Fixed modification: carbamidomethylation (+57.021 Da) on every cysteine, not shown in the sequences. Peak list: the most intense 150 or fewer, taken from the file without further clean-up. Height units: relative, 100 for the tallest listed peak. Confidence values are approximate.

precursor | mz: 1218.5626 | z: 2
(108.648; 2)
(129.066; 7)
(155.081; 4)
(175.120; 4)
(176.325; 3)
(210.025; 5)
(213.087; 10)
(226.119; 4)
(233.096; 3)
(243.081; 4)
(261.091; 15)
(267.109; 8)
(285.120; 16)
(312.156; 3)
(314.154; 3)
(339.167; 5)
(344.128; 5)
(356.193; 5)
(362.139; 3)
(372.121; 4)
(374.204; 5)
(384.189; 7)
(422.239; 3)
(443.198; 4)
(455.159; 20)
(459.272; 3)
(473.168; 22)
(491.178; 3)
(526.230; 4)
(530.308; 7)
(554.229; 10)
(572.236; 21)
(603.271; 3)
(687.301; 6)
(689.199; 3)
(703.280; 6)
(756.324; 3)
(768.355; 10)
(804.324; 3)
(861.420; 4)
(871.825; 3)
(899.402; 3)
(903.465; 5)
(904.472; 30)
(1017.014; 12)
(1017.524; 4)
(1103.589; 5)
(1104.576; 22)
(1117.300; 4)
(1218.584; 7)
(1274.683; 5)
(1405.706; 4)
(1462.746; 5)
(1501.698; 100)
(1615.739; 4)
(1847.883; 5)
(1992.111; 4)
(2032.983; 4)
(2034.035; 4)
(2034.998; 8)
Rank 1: EMETVMTLPWEEVDDEELLK 60% or none of these 40%
Precursor neutral mass: 2435.111 Da
Marked peaks:
| m/z | ion |
|---|---|
| 861.42 | y7 |
| 1501.70 | y12 |
| 261.09 | b2 |
| 491.18 | b4 |
| 243.08 | b2-H2O |
| 372.12 | b3-H2O |
| 473.17 | b4-H2O |
| 572.24 | b5-H2O |
| 703.28 | b6-H2O |
| 804.32 | b7-H2O |
| 233.10 | a2 |
| 362.14 | a3 |
| 756.32 | PWEEVD internal |

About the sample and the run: The sample under study is from Trypanosoma brucei. Sample details: material: cells; time: bloodstream form. The enzyme used for digestion was trypsin. What were the spectra measured on? Q Exactive. Fragments with a clear isotope pattern were recalculated as singly charged ions.